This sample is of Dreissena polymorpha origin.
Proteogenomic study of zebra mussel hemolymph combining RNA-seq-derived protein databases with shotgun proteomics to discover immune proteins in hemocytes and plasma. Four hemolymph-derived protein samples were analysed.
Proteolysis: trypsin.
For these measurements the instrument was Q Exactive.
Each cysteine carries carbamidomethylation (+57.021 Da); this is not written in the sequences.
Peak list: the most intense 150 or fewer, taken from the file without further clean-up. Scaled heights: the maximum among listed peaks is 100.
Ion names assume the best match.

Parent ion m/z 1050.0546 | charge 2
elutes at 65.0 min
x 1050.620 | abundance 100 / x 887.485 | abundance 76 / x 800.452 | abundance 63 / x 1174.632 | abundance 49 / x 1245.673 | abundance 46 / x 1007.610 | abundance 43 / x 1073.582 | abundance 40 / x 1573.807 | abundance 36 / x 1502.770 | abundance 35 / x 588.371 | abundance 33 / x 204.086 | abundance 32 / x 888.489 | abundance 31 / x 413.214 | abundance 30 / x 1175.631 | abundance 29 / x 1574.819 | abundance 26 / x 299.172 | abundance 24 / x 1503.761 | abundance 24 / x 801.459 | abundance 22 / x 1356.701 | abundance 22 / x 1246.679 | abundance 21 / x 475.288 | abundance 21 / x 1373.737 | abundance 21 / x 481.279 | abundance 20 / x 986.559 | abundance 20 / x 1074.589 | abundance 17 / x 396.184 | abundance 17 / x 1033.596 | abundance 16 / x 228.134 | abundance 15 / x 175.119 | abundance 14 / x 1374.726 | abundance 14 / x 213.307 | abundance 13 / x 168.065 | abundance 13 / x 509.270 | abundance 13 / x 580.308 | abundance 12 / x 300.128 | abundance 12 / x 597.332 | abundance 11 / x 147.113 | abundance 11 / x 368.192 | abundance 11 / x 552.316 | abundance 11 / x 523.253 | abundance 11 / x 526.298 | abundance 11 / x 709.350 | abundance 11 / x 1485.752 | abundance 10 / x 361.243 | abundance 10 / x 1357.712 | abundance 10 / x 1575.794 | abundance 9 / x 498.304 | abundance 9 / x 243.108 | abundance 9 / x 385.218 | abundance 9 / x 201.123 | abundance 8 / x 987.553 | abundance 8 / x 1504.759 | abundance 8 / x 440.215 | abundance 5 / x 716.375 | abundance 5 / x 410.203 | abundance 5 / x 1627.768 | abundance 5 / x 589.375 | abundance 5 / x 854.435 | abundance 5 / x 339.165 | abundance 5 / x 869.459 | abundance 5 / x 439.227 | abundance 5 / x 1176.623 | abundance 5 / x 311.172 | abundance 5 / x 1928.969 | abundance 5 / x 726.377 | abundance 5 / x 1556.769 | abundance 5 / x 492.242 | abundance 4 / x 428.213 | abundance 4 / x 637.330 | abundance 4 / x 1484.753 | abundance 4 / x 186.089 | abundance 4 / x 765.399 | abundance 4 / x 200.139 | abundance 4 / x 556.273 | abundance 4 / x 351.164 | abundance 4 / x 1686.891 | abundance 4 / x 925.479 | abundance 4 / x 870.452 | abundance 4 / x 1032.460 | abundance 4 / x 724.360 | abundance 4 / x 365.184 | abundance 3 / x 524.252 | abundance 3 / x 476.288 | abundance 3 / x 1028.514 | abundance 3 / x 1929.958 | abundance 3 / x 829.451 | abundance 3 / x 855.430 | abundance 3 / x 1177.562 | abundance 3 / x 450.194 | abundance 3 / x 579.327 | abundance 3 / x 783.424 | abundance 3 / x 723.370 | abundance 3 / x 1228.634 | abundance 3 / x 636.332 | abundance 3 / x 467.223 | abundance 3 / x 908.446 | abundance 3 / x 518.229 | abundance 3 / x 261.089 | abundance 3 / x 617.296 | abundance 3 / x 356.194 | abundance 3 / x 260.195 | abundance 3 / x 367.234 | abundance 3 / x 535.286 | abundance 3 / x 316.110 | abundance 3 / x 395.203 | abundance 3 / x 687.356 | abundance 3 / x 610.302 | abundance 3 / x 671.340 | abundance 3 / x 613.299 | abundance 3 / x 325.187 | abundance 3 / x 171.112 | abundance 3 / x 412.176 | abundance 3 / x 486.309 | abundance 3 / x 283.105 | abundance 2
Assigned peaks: y1 147.113, y2 260.195, y3 361.243, y4 475.288, y5 588.371, y7 800.452, y8 887.485, y9 986.559, y10 1073.582, y11 1174.632, y12 1245.673, y13 1373.737, y14 1502.770, y15 1573.807, y16 1686.891, b2 171.112, b3 299.172, b4 413.214, b5 526.298, b6 597.332, b7 726.377, b8 854.435, b9 925.479, y7-NH3 783.424, y12-NH3 1228.634, y13-NH3 1356.701, y14-H2O 1484.753, y14-NH3 1485.752, y15-NH3 1556.769, b4-H2O 395.203, b4-NH3 396.184, b5-NH3 509.270, b6-H2O 579.327, b6-NH3 580.308, b7-NH3 709.350, b9-NH3 908.446, a4 385.218, a5 498.304, int GQ 186.089, int NL-CO 200.139, int NL 228.134, int QN 243.108, int GQN 300.128, int QNL 356.194, int NLAE 428.213, int PDLN 440.215, y4 isotope 476.288, y5 isotope 589.375, y7 isotope 801.459, y8 isotope 888.489, y10 isotope 1074.589, y11 isotope 1175.631, y12 isotope 1246.679, y13-NH3 isotope 1357.712, y14 isotope 1503.761, y14 2nd isotope 1504.759, y15 isotope 1574.819
Matches:
1. LGQNLAEQATSVSPDLNTIK - very strong
Modified residues: none
Mass error: +1.9 ppm
Intensity explained: 66%
Cleavages seen: 17 of 19
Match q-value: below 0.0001
Precursor neutral mass: 2098.095 Da
Order not fixed by the main ion series: L1-G2, P14-D15